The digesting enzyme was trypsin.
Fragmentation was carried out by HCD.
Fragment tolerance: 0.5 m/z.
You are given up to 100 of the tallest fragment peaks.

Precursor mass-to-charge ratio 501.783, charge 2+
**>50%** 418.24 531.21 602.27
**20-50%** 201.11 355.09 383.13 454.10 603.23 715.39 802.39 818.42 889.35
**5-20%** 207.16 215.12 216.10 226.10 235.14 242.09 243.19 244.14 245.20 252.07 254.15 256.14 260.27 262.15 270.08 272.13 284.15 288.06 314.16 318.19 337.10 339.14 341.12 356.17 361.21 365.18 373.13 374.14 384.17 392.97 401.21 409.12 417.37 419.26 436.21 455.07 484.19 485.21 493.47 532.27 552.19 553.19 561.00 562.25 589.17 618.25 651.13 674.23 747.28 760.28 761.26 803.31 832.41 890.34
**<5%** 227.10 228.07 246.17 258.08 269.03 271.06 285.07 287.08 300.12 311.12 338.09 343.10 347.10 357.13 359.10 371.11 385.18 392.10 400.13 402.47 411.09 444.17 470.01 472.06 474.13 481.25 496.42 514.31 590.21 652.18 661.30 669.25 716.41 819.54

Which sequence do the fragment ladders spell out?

The precursor ion at m/z 501.783 carries charge 2+, so its neutral mass is 1001.551 Da.

Beginning at water plus a proton (19.018), read the y ions from the C-terminus:
y2 262.15: +243.13 = a gap (could be D + K/Q, or E + N, or G + W, or R + S, in either order)
y3 361.21: +99.06 = V
y4 418.24: +57.03 = G
y5 531.21: +112.97 = L/I
y6 602.27: +71.06 = A
y7 715.39: +113.12 = L/I
y8 802.39: +87.00 = S
Final y -> MH+: 200.17 = a gap (could be A + E, or L/I + S, or T + V, in either order)

b series, reading in from the N-terminus, initial value a proton (1.007):
b2 201.11: +200.10 = a gap (could be A + E, or L/I + S, or T + V, in either order)
b3 288.06: +86.95 = S

Reading, N- to C-terminus: (200.10 Da)SLALGV(243.13 Da) (unresolved stretches are given as masses). L = Leu or Ile.

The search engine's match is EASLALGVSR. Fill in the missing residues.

200.10 = EA (calculated 200.080)
243.13 = SR (calculated 243.133)
Its calculated mass is 1001.551 Da, and the precursor gives 1001.551.

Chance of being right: 0.99
Interpreted peaks: 262.15 = y2, 361.21 = y3, 418.24 = y4, 531.21 = y5, 602.27 = y6, 715.39 = y7, 802.39 = y8, 201.11 = b2, 288.06 = b3, 400.13 = y4-H2O, 270.08 = b3-H2O, 383.13 = b4-H2O, 454.10 = b5-H2O, 373.13 = a4, 384.17 = b4-H2O iso1, 419.26 = y4 iso1, 455.07 = b5-H2O iso1, 532.27 = y5 iso1, 603.23 = y6 iso1, 716.41 = y7 iso1, 803.31 = y8 iso1